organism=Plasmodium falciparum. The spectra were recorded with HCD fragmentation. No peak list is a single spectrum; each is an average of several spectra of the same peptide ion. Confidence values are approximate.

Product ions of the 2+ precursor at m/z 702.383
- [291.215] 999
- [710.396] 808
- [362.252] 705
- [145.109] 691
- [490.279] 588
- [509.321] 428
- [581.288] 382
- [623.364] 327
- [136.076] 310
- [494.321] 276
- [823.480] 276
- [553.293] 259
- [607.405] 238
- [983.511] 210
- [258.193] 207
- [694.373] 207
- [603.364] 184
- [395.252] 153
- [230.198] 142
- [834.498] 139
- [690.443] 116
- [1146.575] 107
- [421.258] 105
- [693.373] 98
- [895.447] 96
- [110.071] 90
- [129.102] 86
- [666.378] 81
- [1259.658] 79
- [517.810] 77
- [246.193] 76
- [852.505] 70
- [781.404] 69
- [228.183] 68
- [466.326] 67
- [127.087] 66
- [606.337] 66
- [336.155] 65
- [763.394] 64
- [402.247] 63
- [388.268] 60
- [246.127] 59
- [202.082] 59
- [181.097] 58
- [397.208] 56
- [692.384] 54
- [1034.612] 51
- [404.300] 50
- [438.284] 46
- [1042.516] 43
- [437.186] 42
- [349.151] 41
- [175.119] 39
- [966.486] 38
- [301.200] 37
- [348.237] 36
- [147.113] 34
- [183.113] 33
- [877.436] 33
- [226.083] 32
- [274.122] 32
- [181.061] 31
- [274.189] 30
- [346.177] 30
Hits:
* [+144.1021]-LYC[+57.0215]ISNFAK[+144.1021], 0.99
Modifications: an iTRAQ 4-plex tag on the N-terminus, carbamidomethylation on C3 and an iTRAQ 4-plex tag on K9; Calculated monoisotopic mass: 1402.7522 Da; Matched intensity: 70%; Cleavages seen: 8 of 8; Order not fixed by the main ion series: none
Fragment assignments:
291.215	y1
710.396	y5
362.252	y2
145.109	tag ion
509.321	y3
581.288	b3
623.364	y4
136.076	Imm-Y
823.480	y6
553.293	a3
983.511	y7
258.193	b1
694.373	b4
230.198	a1
1146.575	y8
421.258	b2
693.373	prec-H2O^2
895.447	b6
666.378	a4
781.404	b5
606.337	y4-NH3
763.394	b5-H2O
246.127	internal-C[+57.0215]I-CO
202.082	internal-SN
692.384	y5-H2O
1042.516	b7
437.186	internal-YC[+57.0215]I
349.151	internal-SNF
966.486	y7-NH3
877.436	b6-H2O
274.122	internal-C[+57.0215]I
274.189	y1-NH3